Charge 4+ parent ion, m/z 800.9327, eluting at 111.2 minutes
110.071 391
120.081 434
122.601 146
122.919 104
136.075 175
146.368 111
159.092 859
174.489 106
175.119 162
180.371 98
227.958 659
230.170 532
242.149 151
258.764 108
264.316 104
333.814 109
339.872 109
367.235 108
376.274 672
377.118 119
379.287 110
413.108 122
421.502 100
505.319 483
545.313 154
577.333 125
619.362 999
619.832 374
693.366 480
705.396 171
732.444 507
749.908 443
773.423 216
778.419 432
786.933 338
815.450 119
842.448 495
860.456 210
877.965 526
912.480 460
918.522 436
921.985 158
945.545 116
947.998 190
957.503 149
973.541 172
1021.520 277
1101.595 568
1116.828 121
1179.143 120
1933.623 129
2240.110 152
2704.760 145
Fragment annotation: {"110.071": "immonium H", "120.081": "immonium F", "159.092": "immonium W", "230.170": "whole tag", "242.149": "internal-LQ", "376.274": "y1+", "505.319": "y2+", "545.313": "b3+", "619.362": "y3+", "619.832": "b9++", "693.366": "b10++", "732.444": "y4+", "749.908": "b11++", "773.423": "b5+", "778.419": "b12++", "842.448": "b13++", "860.456": "b6+", "877.965": "b14++", "912.480": "b15-H2O++", "918.522": "y5+", "945.545": "a7+", "947.998": "b16-H2O++", "973.541": "b7+", "1021.520": "b17++", "1101.595": "b8+"}
Top hit: (tmt)-LSDLDSLQHFLGQASAELQWLNEK(tmt) (99%)
Mods: a TMT 6/10/11-plex tag on the N-terminus and a TMT 6/10/11-plex tag on K24
Molecular formula: C138[13C]8H228N34[15N]2O44
Precursor error: +3.0 ppm
Explained intensity: 71%
Protein match: Short stop, isoform H (shot, A1Z9J3)
Residues: 684-707
Taxon: Drosophila melanogaster
Precursor neutral mass: 3199.702 Da

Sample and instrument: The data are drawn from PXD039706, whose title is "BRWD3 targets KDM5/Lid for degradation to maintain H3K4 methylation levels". Material from Drosophila melanogaster was analysed. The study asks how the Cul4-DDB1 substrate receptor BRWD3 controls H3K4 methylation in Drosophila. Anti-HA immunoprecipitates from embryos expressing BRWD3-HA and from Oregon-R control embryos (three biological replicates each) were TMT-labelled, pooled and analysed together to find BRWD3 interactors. Experimental condition: material: embryos; time: 18-24 h after egg laying; extract: anti-HA immunoprecipitation; mixed conditions: BRWD3-HA IP and Oregon-R control IP, 3 replicates each. The peptides result from digestion with trypsin. Precursors were fragmented using HCD; instrument: Orbitrap Fusion.